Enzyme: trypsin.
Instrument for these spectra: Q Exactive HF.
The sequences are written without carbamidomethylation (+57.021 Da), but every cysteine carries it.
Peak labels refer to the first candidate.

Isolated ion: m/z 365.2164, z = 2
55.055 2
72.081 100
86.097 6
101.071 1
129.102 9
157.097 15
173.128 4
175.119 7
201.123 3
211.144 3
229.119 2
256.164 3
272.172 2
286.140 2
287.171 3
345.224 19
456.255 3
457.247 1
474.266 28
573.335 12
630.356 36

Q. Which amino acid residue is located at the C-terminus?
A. It is arginine (R).

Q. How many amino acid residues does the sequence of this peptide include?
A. Length: 7 residues.

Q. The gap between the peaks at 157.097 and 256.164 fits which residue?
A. Here the gap is 99.067, a match for valine (V) with its residue mass of 99.068.

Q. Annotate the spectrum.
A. 175.119 = y1 +R | 345.224 = y3 +GI | 474.266 = y4 +E | 573.335 = y5 +V | 287.171 = y5^2 | 630.356 = y6 +G | 157.097 = b2 +VG | 256.164 = b3 +V | 456.255 = y4-H2O | 129.102 = a2 | 201.123 = int(VE-CO) | 229.119 = int(VE) | 286.140 = int(GVE) | 72.081 = imm V | 86.097 = imm L/I

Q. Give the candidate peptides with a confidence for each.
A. VGVEGIR
Conf.: firm
Not ruled out: none found

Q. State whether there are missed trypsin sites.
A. Missed sites: 0.